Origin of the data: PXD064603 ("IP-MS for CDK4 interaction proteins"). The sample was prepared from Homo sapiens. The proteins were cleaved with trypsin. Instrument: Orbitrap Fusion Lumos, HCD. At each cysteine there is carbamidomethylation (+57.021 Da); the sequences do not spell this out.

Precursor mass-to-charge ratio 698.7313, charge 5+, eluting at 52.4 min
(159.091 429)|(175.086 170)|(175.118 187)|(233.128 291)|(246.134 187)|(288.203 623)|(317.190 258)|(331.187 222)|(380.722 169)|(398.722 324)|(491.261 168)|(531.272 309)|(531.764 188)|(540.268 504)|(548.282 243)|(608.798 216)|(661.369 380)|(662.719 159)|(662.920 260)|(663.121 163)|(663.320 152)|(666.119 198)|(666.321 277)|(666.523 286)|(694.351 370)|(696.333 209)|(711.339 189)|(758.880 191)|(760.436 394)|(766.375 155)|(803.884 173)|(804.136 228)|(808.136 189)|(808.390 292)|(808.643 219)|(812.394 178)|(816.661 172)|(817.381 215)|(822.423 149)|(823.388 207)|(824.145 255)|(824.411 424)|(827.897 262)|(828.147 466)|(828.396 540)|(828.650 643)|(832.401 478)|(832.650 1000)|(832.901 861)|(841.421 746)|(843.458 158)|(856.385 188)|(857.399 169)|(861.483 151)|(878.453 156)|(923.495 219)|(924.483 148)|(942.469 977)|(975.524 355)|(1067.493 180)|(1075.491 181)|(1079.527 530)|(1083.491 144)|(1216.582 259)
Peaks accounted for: {"y(1)": 175.12, "y(2)": 288.20, "y(5)": 694.35, "y(6)": 841.42, "y(7)": 942.47, "y(8)": 1079.53, "y(8)++": 540.27, "y(9)": 1216.58, "y(9)++": 608.80, "y(12)++": 822.42, "y(16)++": 1067.49, "y(19)+++": 856.39, "y(26)^5": 666.12, "b(8)": 923.50, "a(2)": 233.13, "imm(W)": 159.09, "y(26)^5 13C": 666.32, "y(26)^5 13C2": 666.52}
Proposed sequence: YPIEHGIITNW[Dioxidation]DDMEKIWHHTFYNELR
Probability correct: 20%
Not ruled out: YPIEHGIITNWDDM[Dioxidation]EKIWHHTFYNELR (15%)
Observed mass: 3488.620 Da